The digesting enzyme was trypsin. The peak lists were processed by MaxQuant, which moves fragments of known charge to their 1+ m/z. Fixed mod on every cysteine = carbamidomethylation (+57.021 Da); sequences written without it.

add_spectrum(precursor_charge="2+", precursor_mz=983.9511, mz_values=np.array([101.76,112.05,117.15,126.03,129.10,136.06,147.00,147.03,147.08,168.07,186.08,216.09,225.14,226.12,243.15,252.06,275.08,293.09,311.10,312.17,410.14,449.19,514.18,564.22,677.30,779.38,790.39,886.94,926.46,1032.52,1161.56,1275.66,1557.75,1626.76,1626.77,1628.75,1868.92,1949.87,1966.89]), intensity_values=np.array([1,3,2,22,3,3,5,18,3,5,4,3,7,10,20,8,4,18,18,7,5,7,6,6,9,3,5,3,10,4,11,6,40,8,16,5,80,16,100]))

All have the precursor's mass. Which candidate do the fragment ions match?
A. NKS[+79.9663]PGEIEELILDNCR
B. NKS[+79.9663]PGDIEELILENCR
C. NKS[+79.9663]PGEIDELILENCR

A, namely NKS[+79.9663]PGEIEELILDNCR.

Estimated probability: 0.99
Annotation: b2-H2O at 225.14, b2-NH3 at 226.12, b2 at 243.15, b3-H3PO4 at 312.17, b3 at 410.14, y3 at 449.19, b5 at 564.22, y5 at 677.30, y13²⁺ at 779.38, y6 at 790.39, y8 at 1032.52, y9 at 1161.56, y13 at 1557.75, y14-H3PO4 at 1626.77, p at 1966.89